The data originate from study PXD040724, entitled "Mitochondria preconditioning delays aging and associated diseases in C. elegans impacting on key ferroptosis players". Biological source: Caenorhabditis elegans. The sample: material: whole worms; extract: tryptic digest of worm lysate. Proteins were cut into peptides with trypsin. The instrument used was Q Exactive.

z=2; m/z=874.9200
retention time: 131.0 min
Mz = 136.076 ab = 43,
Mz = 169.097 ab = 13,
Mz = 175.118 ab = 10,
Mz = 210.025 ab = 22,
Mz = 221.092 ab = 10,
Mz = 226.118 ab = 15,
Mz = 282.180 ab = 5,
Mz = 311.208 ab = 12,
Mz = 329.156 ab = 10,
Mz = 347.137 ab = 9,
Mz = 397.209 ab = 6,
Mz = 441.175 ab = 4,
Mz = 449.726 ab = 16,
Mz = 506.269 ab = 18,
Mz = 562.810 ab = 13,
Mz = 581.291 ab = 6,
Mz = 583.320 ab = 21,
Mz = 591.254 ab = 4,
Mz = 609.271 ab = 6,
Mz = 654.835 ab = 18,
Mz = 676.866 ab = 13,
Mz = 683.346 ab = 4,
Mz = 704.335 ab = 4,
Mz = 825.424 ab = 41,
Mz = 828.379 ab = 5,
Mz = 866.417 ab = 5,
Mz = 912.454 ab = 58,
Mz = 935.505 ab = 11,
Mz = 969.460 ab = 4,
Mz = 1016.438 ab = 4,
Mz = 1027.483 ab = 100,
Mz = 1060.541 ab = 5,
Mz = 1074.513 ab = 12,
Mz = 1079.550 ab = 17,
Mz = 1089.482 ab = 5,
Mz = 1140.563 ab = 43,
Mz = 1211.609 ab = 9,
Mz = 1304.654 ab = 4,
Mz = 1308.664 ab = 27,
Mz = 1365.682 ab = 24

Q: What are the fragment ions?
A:
1027.483 → y9
912.454 → y8
1140.563 → y10
136.076 → immonium Y
825.424 → y7
1308.664 → y12
1365.682 → y13
654.835 → y12²⁺
226.118 → internal GPA
169.097 → internal PA
175.118 → y1
221.092 → b2
1211.609 → y11
397.209 → internal PAID
609.271 → b6
581.291 → internal PAIDSP
282.180 → internal PAI
866.417 → precursor-NH3²⁺
704.335 → b7-H2O
441.175 → b4
591.254 → b6-H2O
683.346 → y13²⁺

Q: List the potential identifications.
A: YGYGPAIDSPFSTAFR
ID confidence: almost certain, 99%

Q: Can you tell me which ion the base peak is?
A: m/z 1027.483 = y9; the last 9 residues (DSPFSTAFR), charge 1+.

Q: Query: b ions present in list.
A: b2, b4 and b6.